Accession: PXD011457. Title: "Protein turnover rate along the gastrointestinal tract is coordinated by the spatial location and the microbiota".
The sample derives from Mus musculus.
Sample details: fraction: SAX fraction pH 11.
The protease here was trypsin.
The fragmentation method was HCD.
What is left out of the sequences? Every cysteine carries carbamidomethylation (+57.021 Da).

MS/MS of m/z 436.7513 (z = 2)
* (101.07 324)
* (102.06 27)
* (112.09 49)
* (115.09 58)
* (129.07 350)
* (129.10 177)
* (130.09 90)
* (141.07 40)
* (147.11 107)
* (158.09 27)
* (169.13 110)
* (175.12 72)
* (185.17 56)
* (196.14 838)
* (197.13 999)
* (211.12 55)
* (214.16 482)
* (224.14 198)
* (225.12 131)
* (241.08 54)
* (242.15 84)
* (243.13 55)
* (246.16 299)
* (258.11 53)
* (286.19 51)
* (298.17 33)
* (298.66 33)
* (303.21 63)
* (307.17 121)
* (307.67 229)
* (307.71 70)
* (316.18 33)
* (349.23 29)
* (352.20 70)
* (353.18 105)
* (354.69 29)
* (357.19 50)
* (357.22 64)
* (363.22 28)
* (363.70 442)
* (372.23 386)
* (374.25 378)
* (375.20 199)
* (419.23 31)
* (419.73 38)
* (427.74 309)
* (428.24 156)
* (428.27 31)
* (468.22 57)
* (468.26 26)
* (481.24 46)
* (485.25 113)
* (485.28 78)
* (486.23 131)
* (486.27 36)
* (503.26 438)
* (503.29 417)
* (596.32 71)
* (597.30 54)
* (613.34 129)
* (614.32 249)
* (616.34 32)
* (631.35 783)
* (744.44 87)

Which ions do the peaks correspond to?
101.07 a1; 102.06 imm. E; 112.09 imm. R-17; 129.10 y1-18; 130.09 y1-17; 147.11 y1; 214.16 a2; 224.14 b2-18; 225.12 b2-17; 242.15 b2; 258.11 internal QE; 286.19 y2-17; 303.21 y2; 307.17 y5-18^2+; 307.67 y5-17^2+; 316.18 y5^2+; 352.20 b3-18; 353.18 b3-17; 354.69 b6-18^2+; 357.19 internal EAR; 357.22 y3-17; 363.70 b6^2+; 374.25 y3; 427.74 p-18^2+; 428.24 p-17^2+; 481.24 b4-18; 485.25 internal QEAR; 485.28 y4-18; 486.27 y4-17; 503.29 y4; 613.34 y5-18; 614.32 y5-17; 631.35 y5; 744.44 y6

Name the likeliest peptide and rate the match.
#1 QIQEARK - near certain, 99%

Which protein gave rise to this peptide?
Glutathione S-transferase A1 (Gsta1, P13745), residues 212 to 218 (shared; other genes: 1).